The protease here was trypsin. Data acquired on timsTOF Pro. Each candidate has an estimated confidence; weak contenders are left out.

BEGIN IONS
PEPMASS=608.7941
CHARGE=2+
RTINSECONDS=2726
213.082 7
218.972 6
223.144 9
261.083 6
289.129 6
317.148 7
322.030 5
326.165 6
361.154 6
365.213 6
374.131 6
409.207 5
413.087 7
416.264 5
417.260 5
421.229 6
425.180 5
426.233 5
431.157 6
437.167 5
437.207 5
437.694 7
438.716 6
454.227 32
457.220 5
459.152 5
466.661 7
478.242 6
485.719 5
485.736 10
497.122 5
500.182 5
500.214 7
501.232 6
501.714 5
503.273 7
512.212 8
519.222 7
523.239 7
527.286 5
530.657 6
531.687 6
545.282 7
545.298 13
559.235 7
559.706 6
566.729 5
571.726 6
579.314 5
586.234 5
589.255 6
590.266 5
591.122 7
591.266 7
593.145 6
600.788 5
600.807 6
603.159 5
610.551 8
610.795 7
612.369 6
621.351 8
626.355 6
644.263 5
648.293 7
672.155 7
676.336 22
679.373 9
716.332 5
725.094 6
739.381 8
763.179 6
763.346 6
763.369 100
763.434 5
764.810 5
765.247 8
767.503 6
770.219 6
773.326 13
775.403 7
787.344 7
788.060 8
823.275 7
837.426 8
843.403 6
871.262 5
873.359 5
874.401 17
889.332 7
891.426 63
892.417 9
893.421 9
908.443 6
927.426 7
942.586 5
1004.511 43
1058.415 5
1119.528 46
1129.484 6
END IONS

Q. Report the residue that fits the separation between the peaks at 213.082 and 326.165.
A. The residue mass of leucine or isoleucine (L/I) is 113.084, which matches the gap of 113.083.

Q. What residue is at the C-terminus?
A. R (arginine).

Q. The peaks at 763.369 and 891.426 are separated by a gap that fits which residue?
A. The gap equals 128.057 and corresponds to glutamine (Q), which has a residue mass of 128.059.

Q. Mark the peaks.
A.
ion	m/z
y3 +QIR	416.264
y4 +E	545.298
y5 +M	676.336
y6 +S	763.369
y7 +Q	891.426
y8 +L	1004.511
y9 +D	1119.528
b2 +PD	213.082
b3 +L	326.165
b4 +Q	454.227
y4-H2O	527.286
y7-NH3	874.401
b4-NH3	437.207
b5-H2O	523.239
a4	426.233

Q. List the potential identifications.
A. PDLQSMEQIR
Confidence in the match: near certain, 99%

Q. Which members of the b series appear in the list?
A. b2, b3 and b4.

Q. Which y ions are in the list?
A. y3, y4, y5, y6, y7, y8 and y9.

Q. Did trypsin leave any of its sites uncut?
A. Missed sites: 0.